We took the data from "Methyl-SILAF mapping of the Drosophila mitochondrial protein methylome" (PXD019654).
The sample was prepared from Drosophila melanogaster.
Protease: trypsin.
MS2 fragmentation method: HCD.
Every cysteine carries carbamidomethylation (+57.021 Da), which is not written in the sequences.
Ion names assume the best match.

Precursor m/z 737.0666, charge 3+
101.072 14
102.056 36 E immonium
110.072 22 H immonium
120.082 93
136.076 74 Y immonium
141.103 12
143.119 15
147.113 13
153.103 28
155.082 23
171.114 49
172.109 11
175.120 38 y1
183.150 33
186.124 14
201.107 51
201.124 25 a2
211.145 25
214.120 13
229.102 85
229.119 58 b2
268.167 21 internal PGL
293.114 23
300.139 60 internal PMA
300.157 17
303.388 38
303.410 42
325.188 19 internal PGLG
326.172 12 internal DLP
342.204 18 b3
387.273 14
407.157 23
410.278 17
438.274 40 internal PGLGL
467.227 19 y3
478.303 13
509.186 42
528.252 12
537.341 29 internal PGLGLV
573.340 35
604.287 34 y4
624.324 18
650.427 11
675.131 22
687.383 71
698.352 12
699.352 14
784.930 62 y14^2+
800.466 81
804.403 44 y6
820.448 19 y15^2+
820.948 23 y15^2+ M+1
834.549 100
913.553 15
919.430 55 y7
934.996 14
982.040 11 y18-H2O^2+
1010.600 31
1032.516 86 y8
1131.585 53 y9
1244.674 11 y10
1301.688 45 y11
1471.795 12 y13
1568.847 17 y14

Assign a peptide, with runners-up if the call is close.
LDLPMAPGLGLVLDTVHYER, high

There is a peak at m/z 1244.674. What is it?
You are looking at y10 at m/z 1244.674, which corresponds to the last 10 residues (LVLDTVHYER), charge 1+.

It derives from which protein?
Pseudouridylate synthase 1 homolog (CG4159-RB, H1UUC7), residues 365 to 384 (not unique: other genes encoding it, 1).